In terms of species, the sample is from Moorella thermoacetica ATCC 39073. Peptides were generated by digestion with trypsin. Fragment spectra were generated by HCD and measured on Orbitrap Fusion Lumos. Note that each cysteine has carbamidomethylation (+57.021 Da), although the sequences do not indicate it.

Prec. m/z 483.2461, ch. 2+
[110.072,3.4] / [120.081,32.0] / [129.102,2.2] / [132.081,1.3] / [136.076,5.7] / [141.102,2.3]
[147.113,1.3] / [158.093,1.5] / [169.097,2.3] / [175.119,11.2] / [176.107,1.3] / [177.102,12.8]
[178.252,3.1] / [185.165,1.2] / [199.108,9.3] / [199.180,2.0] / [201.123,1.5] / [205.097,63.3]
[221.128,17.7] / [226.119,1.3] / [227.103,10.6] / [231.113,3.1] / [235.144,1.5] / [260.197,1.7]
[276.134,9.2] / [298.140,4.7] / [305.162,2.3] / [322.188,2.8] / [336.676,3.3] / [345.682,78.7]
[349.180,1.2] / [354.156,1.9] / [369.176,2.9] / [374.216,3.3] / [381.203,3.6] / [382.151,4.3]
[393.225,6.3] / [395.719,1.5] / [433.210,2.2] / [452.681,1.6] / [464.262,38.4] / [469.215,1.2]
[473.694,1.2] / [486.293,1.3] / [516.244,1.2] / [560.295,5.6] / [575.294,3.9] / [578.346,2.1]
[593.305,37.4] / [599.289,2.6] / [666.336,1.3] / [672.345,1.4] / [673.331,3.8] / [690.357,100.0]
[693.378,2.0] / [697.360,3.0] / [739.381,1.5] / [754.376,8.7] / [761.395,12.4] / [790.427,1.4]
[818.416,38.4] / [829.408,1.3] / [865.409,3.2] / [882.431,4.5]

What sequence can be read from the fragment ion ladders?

A neutral mass of 964.478 Da follows from the precursor at m/z 483.2461 with charge 2+.

y series read C-terminus first; origin at water plus a proton (19.018):
y1 175.119: +156.101 = R
y2 322.188: +147.069 = F
y3 393.225: +71.037 = A
y4 464.262: +71.037 = A
y5 593.305: +129.043 = E
y6 690.357: +97.052 = P
y7 761.395: +71.038 = A
y8 818.416: +57.021 = G
Delta mass, final y ion to intact peptide (MH+): 147.07 = F

b ladder, starting at 1.007 for a proton, read from the N-terminus:
b2 205.097: +204.090 = a gap, perhaps F + G
b3 276.134: +71.037 = A

The assignment is FGAPEAAFR, and calculation gives its mass as 964.477 Da.

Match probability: 99%
Marked peaks: Imm-F = 120.08, internal AP-CO = 141.10, y1-NH3 = 158.09, internal AP = 169.10, y1 = 175.12, a2 = 177.10, internal PE-CO = 199.11, b2 = 205.10, internal GAP = 226.12, internal PE = 227.10, b3 = 276.13, internal APE = 298.14, y2-NH3 = 305.16, y2 = 322.19, y6-H2O(2+) = 336.68, y6(2+) = 345.68, internal APEA = 369.18, y7(2+) = 381.20, y3 = 393.23, y4 = 464.26, internal PEAAF = 516.24, y5-H2O = 575.29, y5 = 593.31, y6-H2O = 672.35, y6-NH3 = 673.33, y6 = 690.36, y7 = 761.40, y8 = 818.42
Likely interfering peptide: TFSDIQGHWAQR (3+), giving y3 = 374.22, y4 = 560.30, y6 = 754.38, y7 = 882.43